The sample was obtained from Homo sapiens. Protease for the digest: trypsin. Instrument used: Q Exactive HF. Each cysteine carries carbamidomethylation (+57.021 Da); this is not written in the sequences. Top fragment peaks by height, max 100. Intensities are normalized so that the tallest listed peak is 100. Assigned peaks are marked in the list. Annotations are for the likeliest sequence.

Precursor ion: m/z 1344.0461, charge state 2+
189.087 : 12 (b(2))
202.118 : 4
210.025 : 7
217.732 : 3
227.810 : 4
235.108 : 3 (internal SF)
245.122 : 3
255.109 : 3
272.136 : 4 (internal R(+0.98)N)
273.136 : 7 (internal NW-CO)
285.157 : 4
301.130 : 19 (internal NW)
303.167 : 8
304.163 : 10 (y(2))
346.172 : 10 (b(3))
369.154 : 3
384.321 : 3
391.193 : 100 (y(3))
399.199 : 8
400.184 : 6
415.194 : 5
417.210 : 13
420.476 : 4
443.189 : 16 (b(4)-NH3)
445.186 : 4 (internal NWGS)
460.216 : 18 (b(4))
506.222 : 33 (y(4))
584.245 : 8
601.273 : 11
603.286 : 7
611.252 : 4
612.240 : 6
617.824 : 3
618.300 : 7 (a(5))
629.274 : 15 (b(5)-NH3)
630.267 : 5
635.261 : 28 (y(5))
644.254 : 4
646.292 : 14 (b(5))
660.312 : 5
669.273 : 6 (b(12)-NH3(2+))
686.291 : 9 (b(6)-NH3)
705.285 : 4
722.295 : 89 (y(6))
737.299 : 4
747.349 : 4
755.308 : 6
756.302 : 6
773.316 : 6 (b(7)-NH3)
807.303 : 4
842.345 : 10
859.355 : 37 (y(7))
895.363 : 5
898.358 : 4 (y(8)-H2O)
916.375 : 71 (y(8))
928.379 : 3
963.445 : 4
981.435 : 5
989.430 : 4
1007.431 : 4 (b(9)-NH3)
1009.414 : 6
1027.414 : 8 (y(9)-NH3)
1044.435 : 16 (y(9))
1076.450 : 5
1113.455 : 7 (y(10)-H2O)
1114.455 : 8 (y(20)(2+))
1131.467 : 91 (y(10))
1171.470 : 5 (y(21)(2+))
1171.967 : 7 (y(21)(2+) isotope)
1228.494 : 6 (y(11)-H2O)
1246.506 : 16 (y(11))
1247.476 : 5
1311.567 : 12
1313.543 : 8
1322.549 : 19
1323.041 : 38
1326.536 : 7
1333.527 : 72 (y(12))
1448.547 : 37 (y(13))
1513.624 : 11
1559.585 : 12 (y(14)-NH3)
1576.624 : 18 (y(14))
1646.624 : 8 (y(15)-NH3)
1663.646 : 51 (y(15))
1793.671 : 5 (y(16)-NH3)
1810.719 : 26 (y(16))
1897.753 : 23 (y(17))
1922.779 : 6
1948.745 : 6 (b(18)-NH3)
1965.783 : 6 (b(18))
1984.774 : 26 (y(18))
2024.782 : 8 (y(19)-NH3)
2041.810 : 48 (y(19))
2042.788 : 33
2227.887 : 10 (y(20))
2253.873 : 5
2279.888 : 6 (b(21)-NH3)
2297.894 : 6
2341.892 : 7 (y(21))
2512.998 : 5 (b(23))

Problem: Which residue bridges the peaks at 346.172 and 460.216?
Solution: gap=114.044; residue=asparagine (N); residue mass=114.043

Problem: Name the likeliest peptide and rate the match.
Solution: TSR(+0.98)NWGSSFSQDSDSQGHSEDSER, probability 90%

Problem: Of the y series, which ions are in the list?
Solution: y2, y3, y4, y5, y6, y7, y8, y9, y10, y11, y12, y13, y14, y15, y16, y17, y18, y19, y20 and y21.

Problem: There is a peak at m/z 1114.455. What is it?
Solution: m/z 1114.455 corresponds to y(20)(2+), i.e. the last 20 residues (WGSSFSQDSDSQGHSEDSER), charge 2+.

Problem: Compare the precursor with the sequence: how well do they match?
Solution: The deviation from the calculated m/z of 1344.0455 is +0.5 ppm.

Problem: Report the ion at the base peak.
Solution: The m/z 391.193 peak is y(3), meaning the last 3 residues (SER), charge 1+.